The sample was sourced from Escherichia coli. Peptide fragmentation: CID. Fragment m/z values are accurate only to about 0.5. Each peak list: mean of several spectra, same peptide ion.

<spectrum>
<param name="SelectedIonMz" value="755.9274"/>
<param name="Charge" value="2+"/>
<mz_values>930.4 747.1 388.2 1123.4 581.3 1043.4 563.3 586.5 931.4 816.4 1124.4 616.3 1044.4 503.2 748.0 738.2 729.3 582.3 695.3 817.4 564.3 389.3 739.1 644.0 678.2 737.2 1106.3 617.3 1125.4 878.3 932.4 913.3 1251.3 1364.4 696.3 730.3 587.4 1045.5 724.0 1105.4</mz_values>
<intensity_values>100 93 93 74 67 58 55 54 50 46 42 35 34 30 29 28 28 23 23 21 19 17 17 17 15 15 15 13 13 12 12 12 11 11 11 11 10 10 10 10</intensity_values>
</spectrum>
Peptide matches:
- Q(pyro)LDKLNSLLDGALK [99%]
Modified residues: cyclisation to pyroglutamate on Q1
Calculated monoisotopic mass: 1509.8403 Da
Share of listed intensity explained: 82%
Bonds covered: 9 of 13
Protein match: Uncharacterized protein YggE (yggE, P0ADS6)
Position in protein: 121-134
Taxon: Escherichia coli
Residues the ladder does not order: Q1-L2, G11-K14
Identified fragments:
ion	m/z
y(4)	388.2
y(4) M+1	389.3
y(5)	503.2
b(5)-H2O	563.3
b(5)	581.3
b(5) M+1	582.3
y(11)++	586.5
y(6)	616.3
y(6) M+1	617.3
y(12)++	644.0
b(6)-NH3	678.2
b(6)	695.3
b(6) M+1	696.3
y(7)	729.3
y(7) M+1	730.3
precursor-H2O++	747.1
y(8)	816.4
y(8) M+1	817.4
b(8)-NH3	878.3
y(9)	930.4
y(9) M+1	931.4
y(10)	1043.4
y(10) M+1	1044.4
b(10)	1123.4
b(10) M+1	1124.4